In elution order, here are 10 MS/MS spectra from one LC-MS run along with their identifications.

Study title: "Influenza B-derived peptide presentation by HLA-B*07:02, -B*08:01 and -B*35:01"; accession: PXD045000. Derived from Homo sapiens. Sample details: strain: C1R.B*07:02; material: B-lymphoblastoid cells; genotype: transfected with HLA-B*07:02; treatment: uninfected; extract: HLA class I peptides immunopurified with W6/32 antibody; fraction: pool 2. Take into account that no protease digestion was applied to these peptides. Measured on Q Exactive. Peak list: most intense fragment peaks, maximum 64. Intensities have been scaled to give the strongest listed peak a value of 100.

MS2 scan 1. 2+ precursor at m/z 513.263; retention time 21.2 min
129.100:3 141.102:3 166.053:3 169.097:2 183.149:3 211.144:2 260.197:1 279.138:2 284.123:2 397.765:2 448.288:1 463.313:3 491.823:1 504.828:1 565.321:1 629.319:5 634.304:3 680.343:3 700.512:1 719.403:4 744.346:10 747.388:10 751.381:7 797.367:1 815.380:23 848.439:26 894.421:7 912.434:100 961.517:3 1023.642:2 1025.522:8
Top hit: IPADGRHLM[Oxidation]
Estimated confidence: 0.99
Mods: oxidation on M9
Calculated mass: 1024.5124 Da
Intensity explained: 90%
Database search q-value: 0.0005
Source protein: GTP-binding protein GEM (GEM, P55040)
Fragment ions:
912.43 → y8
848.44 → y8-CH4SO
815.38 → y7
744.35 → y6
747.39 → b7
1025.52 → prec
894.42 → y8-H2O
751.38 → y7-CH4SO
629.32 → y5
634.30 → int(PADGRH)
680.34 → y6-CH4SO
166.05 → y1
183.15 → a2
141.10 → int(PA-CO)
169.10 → int(PA)
211.14 → b2
284.12 → int(PAD)
279.14 → y2
565.32 → y5-CH4SO
797.37 → y7-H2O

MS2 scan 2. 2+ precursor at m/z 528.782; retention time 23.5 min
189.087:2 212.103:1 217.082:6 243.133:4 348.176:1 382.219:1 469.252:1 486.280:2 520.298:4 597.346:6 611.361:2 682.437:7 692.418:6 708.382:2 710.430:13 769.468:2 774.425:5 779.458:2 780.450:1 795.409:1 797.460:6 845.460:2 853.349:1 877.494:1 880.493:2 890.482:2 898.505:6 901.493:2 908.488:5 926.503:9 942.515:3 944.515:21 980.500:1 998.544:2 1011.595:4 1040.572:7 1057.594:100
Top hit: NPAYHSRVL
Estimated confidence: 0.90
Mods: none
Calculated mass: 1055.5512 Da
Intensity explained: 6%
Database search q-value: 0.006
Fragment ions:
774.43 → y6
942.52 → y8
845.46 → y7
611.36 → y5
212.10 → b2
Probable co-eluting peptide: RPQSKISEL, 2+, precursor 529.30. Ions: y3 348.18, b3 382.22, b4 469.25, b5 597.35, b6 710.43, b7 797.46, y8 901.49, b8 926.50

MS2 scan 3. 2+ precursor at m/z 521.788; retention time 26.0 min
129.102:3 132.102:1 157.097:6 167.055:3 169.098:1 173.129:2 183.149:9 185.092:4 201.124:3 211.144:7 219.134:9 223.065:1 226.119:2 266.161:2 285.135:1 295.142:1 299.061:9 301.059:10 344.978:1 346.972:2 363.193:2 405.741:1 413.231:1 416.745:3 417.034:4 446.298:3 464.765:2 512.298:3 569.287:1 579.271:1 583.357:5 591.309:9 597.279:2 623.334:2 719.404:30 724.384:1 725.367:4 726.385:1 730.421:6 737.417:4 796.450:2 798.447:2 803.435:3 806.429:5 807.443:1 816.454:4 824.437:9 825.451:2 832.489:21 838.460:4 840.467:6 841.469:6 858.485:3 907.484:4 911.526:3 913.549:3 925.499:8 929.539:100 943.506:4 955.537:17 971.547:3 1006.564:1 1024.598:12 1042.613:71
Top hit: SPQFHKVTV
Estimated confidence: 0.99
Mods: none
Calculated mass: 1041.5607 Da
Intensity explained: 22%
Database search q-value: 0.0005
Source protein: Protein YIPF2 (YIPF2, Q9BWQ6)
Fragment ions:
955.54 → y8
824.44 → b7
219.13 → y2
841.47 → y7-H2O isotope
840.47 → y7-H2O
730.42 → y6
157.10 → a2
806.43 → b7-H2O
583.36 → y5
725.37 → b6
907.48 → b8-H2O
185.09 → b2
858.49 → y7
512.30 → int(FHKV)
201.12 → y2-H2O
446.30 → y4
597.28 → b5
796.45 → a7
363.19 → b6++
413.23 → int(FHK)
569.29 → a5
295.14 → b3-H2O
579.27 → b5-H2O
Probable co-eluting peptide: IPIKSRDTL, 2+, precursor 521.82. Ions: y1 132.10, b2 211.14, y5 591.31, y6 719.40, y7 832.49, b8 911.53, y8 929.54

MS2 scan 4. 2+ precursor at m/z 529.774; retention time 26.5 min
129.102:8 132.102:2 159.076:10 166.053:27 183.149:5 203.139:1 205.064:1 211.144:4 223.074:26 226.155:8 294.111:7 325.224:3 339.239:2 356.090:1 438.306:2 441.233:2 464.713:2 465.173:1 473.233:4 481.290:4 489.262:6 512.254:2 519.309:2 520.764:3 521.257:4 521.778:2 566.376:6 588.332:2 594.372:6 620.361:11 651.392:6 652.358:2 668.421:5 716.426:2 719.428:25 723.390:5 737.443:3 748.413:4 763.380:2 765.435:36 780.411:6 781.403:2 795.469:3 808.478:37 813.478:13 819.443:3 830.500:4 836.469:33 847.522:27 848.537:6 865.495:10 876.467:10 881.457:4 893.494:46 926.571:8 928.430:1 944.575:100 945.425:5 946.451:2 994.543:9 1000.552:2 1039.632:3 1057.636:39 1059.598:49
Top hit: LPRNIGNAGM[Oxidation]
Estimated confidence: 0.99
Mods: oxidation on M10
Calculated mass: 1057.5339 Da
Intensity explained: 45%
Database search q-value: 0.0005
Source protein: Inositol 1,4,5-triphosphate receptor associated 2 (IRAG2, Q12912)
Fragment ions:
893.49 → b9
808.48 → a8
765.44 → b7
836.47 → b8
166.05 → y1
223.07 → y2
159.08 → y2-CH4SO
876.47 → b9-NH3
865.50 → a9
294.11 → y3
566.38 → a5
594.37 → b5
651.39 → b6
183.15 → a2
481.29 → b4
881.46 → y9-CH4SO
748.41 → b7-NH3
211.14 → b2
521.26 → prec-NH3++
473.23 → y9++
737.44 → a7
520.76 → prec-H2O++
819.44 → b8-NH3
464.71 → y9-NH3++
441.23 → y9-CH4SO++
205.06 → y2-H2O
928.43 → y9-NH3
465.17 → y5
Probable co-eluting peptide: IPKVTKTSAL, 2+, precursor 529.33. Ions: y1 132.10, y2 203.14, b3 339.24, b4 438.31, y6 620.36, y7 719.43, y8 847.52, b9 926.57, y9 944.58

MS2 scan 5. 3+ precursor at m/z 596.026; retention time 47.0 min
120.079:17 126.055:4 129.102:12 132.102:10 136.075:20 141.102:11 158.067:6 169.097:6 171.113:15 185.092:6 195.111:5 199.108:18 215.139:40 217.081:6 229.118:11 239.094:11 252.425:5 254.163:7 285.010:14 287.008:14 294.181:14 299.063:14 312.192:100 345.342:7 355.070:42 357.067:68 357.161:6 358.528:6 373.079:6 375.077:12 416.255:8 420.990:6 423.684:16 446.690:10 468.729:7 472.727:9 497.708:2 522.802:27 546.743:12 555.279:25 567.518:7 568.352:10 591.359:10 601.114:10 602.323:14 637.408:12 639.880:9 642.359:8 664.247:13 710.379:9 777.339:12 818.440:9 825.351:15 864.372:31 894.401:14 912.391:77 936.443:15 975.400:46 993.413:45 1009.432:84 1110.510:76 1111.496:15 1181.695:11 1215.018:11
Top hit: APKQVIKPTFAPPVPPV
Estimated confidence: 0.90
Mods: none
Calculated mass: 1785.0553 Da
Intensity explained: 19%
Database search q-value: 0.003
Source protein: Disintegrin and metalloproteinase domain-containing protein 8 (ADAM8, P78325)
Fragment ions:
312.19 → y3
215.14 → y2
120.08 → imm(F)
294.18 → y3-H2O
637.41 → b6
1181.70 → b11
141.10 → a2
591.36 → b11++
639.88 → b12++
169.10 → b2

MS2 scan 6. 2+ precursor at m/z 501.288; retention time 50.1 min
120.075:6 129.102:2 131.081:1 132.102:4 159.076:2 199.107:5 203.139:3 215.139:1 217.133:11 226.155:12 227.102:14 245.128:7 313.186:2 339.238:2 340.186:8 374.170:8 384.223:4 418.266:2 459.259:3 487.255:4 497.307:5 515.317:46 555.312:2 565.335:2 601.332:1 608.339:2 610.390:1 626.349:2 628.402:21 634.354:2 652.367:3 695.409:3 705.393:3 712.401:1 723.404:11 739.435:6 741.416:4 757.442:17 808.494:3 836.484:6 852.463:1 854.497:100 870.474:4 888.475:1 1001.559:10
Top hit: FPELPKSAL
Estimated confidence: 0.99
Mods: none
Calculated mass: 1000.5593 Da
Intensity explained: 88%
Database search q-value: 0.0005
Source protein: Chromosome alignment-maintaining phosphoprotein 1 (CHAMP1, Q96JM3)
Fragment ions:
854.50 → y8
515.32 → y5
628.40 → y6
757.44 → y7
227.10 → int(PE)
226.16 → int(PK)
217.13 → a2
1001.56 → prec
340.19 → int(PEL)
374.17 → b3
245.13 → b2
739.44 → y7-H2O
836.48 → y8-H2O
199.11 → int(PE-CO)
497.31 → y5-H2O
487.26 → b4
384.22 → int(PKSA)
132.10 → y1
870.47 → b8
652.37 → int(PELPKS)
459.26 → a4
203.14 → y2
159.08 → int(SA)
418.27 → y4
565.34 → int(PELPK)
313.19 → int(PKS)
339.24 → int(LPK)
712.40 → b6
131.08 → int(SA-CO)
610.39 → y6-H2O
852.46 → b8-H2O

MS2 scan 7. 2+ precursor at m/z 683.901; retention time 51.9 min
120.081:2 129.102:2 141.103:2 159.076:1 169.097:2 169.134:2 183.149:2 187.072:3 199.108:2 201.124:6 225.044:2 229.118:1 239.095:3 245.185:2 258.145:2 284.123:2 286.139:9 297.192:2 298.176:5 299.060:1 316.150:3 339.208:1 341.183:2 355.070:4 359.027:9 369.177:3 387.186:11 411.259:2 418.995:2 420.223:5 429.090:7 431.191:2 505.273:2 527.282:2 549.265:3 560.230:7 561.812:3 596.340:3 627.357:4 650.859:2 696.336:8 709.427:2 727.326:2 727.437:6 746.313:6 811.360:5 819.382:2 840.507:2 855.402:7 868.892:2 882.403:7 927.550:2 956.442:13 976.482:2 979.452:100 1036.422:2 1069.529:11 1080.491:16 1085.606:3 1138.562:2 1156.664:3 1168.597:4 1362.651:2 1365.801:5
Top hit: LPASASLPAKADLL
Estimated confidence: 0.90
Mods: none
Calculated mass: 1365.7868 Da
Intensity explained: 9%
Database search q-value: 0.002
Source protein: Amino acid transporter heavy chain SLC3A2 (SLC3A2, P08195)
Fragment ions:
727.44 → y7
627.36 → y13++
1085.61 → y11
1156.66 → y12
561.81 → b12++
527.28 → b6
183.15 → a2
840.51 → y8
927.55 → y9
245.19 → y2
709.43 → y7-H2O

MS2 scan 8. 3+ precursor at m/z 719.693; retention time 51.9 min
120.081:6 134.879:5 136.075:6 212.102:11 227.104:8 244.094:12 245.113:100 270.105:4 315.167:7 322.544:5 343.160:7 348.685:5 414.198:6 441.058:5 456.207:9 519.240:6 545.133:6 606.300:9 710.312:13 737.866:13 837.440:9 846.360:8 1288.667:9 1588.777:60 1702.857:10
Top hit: AGDVAFVKHSTVFDNLPNPE
Estimated confidence: 0.90
Mods: none
Calculated mass: 2156.0538 Da
Intensity explained: 71%
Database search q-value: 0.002
Source protein: Serotransferrin (TF, Q29443)
Fragment ions:
245.11 → y2
1588.78 → b15
737.87 → b14++
244.09 → b3
212.10 → int(PN)
456.21 → y4
227.10 → y2-H2O
315.17 → a4
343.16 → b4
414.20 → b5
120.08 → imm(F)

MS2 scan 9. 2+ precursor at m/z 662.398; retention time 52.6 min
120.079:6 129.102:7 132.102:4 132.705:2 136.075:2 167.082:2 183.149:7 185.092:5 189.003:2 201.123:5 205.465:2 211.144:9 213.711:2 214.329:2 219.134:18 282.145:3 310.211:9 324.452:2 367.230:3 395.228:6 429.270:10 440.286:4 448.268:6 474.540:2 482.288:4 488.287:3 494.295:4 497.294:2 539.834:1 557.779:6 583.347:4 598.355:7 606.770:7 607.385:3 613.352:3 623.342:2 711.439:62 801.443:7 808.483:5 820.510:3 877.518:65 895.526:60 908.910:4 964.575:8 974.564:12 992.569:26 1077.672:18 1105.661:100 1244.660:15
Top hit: KPTLSALPSPLVT
Estimated confidence: 0.99
Mods: none
Calculated mass: 1322.7810 Da
Intensity explained: 82%
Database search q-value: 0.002
Source protein: Leukocyte immunoglobulin-like receptor subfamily B member 4 (LILRB4, Q8NHJ6)
Fragment ions:
1105.66 → b11
877.52 → b9-H2O
711.44 → b7
895.53 → b9
992.57 → b10
219.13 → y2
1077.67 → a11
974.56 → b10-H2O
429.27 → y4
211.14 → int(LP)
310.21 → int(PLV)
964.58 → a10
183.15 → int(LP-CO)
598.36 → b6
448.27 → b9++
395.23 → int(LPSP)
201.12 → y2-H2O
185.09 → int(PS)
583.35 → int(PTLSAL)
494.30 → int(PSPLV)
440.29 → b4
613.35 → y6
282.15 → int(PSP)
167.08 → int(PS-H2O)

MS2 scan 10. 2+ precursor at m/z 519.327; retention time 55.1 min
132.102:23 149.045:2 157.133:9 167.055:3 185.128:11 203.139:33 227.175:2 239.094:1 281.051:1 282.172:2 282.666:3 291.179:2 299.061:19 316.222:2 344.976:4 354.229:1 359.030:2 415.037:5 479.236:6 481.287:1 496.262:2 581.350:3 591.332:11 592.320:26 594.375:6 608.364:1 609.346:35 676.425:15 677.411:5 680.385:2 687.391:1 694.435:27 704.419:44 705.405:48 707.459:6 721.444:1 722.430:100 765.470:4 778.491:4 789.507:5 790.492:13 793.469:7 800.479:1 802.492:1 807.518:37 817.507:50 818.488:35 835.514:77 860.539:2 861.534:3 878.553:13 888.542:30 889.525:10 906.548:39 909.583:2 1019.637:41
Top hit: QPRNLLLAL
Estimated confidence: 0.99
Mods: none
Calculated mass: 1036.6393 Da
Intensity explained: 81%
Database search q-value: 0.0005
Source protein: dCTP pyrophosphatase 1 (DCTPP1, Q9H773)
Fragment ions:
722.43 → b6
835.51 → b7
817.51 → b7-H2O
705.41 → b6-NH3
704.42 → b6-H2O
906.55 → b8
807.52 → a7
818.49 → b7-NH3
609.35 → b5
203.14 → y2
888.54 → b8-H2O
694.44 → a6
592.32 → b5-NH3
132.10 → y1
878.55 → a8
591.33 → b5-H2O
185.13 → y2-H2O
889.53 → b8-NH3
479.24 → b4-NH3
707.46 → int(PRNLLL)
594.38 → int(PRNLL)
581.35 → a5
316.22 → y3
227.18 → int(LL)
909.58 → y8
496.26 → b4
481.29 → int(PRNL)